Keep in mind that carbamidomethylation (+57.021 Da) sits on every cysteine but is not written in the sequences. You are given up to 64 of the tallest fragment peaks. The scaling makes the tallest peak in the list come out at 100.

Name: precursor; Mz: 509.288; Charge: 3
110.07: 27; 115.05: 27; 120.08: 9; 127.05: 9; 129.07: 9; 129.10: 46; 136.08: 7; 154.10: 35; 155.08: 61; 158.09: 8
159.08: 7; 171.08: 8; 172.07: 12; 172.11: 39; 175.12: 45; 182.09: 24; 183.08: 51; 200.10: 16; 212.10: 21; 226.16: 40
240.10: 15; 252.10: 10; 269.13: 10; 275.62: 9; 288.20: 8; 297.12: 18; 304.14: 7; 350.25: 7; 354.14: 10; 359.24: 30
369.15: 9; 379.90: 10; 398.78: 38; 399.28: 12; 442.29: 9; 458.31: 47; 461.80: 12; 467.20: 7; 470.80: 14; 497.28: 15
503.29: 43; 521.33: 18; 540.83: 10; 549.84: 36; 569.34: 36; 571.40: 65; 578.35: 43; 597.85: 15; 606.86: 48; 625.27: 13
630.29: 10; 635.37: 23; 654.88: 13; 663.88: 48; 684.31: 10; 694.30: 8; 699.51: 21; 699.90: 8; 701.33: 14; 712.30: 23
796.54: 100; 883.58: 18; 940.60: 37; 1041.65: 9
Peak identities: y1+ (175.12), y2+ (288.20), y3+ (359.24), y4+ (458.31), y5+ (571.40), y6++ (350.25), y7+ (796.54), y7++ (398.78), y8+ (883.58), y8++ (442.29), y9+ (940.60), y9++ (470.80), y10+ (1041.65), y10++ (521.33), y11++ (549.84), y12++ (578.35), y13++ (606.86), y14++ (635.37), y15++ (663.88), b2+ (200.10), y1-NH3+ (158.09), y9-H2O++ (461.80), y11-H2O++ (540.83), y12-H2O++ (569.34), y13-H2O++ (597.85), y15-H2O++ (654.88), b2-H2O+ (182.09), b2-NH3+ (183.08), b3-NH3+ (240.10), b4-NH3+ (297.12), b5-NH3+ (354.14), b7-H2O+ (467.20), b9-H2O+ (625.27), b10-H2O+ (712.30), a2+ (172.11), p-H2O+++ (503.29), internal-GG (115.05), internal-AG (129.07), internal-GT (159.08), internal-GGG (172.07), internal-PK (226.16)
Candidates, best first:
  QAGGGGGTGSPKLVALR [99%]
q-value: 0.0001
Protein match: Laminin subunit beta-3 (LAMB3, Q13751)
Location: 755-771
Protein's organism: Homo sapiens
Precursor neutral mass: 1524.842 Da
Residues whose order the peaks leave open: Q1-A2

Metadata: The sample comes from Homo sapiens. Conditions of this sample: material: integrin adhesion complexes from keratinocytes; time: 72 h culture; extract: DTBP-crosslinked integrin adhesion complex isolation, in-gel trypsin digestion. Digested with trypsin. The instrument in this experiment was Q Exactive HF.